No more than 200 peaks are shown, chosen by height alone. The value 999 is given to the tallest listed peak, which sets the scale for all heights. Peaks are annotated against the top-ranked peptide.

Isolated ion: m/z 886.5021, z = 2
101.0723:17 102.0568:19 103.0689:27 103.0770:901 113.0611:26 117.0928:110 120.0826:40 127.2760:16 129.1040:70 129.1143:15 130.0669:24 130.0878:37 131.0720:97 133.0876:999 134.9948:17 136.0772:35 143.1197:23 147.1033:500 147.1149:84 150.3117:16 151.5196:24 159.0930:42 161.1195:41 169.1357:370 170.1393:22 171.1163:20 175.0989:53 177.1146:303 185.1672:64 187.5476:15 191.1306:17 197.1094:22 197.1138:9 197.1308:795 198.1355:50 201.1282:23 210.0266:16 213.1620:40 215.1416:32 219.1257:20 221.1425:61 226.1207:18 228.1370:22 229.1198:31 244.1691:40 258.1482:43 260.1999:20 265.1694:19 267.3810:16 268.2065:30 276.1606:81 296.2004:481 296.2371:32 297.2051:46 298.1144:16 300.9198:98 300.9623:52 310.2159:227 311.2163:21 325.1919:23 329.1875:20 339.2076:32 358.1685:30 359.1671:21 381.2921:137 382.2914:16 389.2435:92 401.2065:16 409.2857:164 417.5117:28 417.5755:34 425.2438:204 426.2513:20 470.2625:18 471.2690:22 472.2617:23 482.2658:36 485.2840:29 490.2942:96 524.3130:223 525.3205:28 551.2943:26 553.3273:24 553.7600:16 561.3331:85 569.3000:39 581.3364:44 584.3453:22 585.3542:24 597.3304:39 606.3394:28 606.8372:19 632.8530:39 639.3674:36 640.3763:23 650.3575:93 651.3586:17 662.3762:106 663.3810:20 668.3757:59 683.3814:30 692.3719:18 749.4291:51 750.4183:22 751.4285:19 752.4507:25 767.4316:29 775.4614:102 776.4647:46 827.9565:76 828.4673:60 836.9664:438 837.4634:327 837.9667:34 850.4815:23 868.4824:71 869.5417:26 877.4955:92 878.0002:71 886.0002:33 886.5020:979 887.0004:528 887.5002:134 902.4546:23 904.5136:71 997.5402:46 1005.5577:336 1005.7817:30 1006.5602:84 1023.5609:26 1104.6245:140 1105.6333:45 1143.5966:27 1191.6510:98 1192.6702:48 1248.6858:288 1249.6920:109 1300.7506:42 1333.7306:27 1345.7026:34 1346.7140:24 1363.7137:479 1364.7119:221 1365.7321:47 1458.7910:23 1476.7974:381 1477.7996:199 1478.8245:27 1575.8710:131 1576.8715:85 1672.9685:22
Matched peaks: y1 +K at 147.1149, y2 +E at 276.1606, y3 +L at 389.2435, y4 +T at 490.2942, y5 +A at 561.3331, y6 +T at 662.3762, y7 +L at 775.4614, y8 +E at 904.5136, y9 +T at 1005.5577, y10 +V at 1104.6245, y11 +S at 1191.6510, y12 +G at 1248.6858, y13 +D at 1363.7137, y14 +I at 1476.7974, y15 +V at 1575.8710, y16^2 +P at 836.9664, b2 +VP at 197.1308, b3 +V at 296.2004, b4 +I at 409.2857, b5 +D at 524.3130, b6 +G at 581.3364, b7 +S at 668.3757, b8 +V at 767.4316, b9 +T at 868.4824, b10 +E at 997.5402, y1-H2O at 129.1040, y1-NH3 at 130.0878, y2-H2O at 258.1482, y13-H2O at 1345.7026, y14-H2O at 1458.7910, y16-H2O^2 at 827.9565, b7-H2O at 650.3575, b8-H2O at 749.4291, b9-H2O at 850.4815, b14-H2O at 1365.7321, b15-H2O at 1478.8245, a2 at 169.1357, a3 at 268.2065, a4 at 381.2921, a7 at 640.3763, parent-H2O^2 at 877.4955, parent^2 at 886.5020, int. VI-CO at 185.1672, int. VI at 213.1620, int. LT at 215.1416, int. ID at 229.1198, int. PVI at 310.2159, int. PVID at 425.2438, int. PVIDG at 482.2658, int. PVIDGS at 569.3000, imm. E at 102.0568, a2+i at 170.1393, b2+i at 198.1355, b3+i at 297.2051, int. PVI+i at 311.2163, a4+i at 382.2914, int. PVID+i at 426.2513, b5+i at 525.3205, b7-H2O+i at 651.3586, y6+i at 663.3810, y7+i at 776.4647, y16^2+i at 837.4634, y16^2+2i at 837.9667, parent-H2O^2+i at 878.0002, parent^2+i at 887.0004, parent^2+2i at 887.5002, y9+i at 1006.5602, y10+i at 1105.6333, y12+i at 1249.6920, y13-H2O+i at 1346.7140, y13+i at 1364.7119, y14+i at 1477.7996, y15+i at 1576.8715
Peptide: VPVIDGSVTELTATLEK - high, 99%
Precursor mass error: +15.9 ppm
Intensity explained: 67%
Precursor neutral mass: 1770.990 Da
Order not fixed by the main ion series: none

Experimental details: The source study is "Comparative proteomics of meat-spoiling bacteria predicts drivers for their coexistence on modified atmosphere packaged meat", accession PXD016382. Sample conditions: material: bacterial cells; medium: meat simulation medium; time: exponential growth phase. The digestion used trypsin. Setup: Q Exactive HF-X, HCD.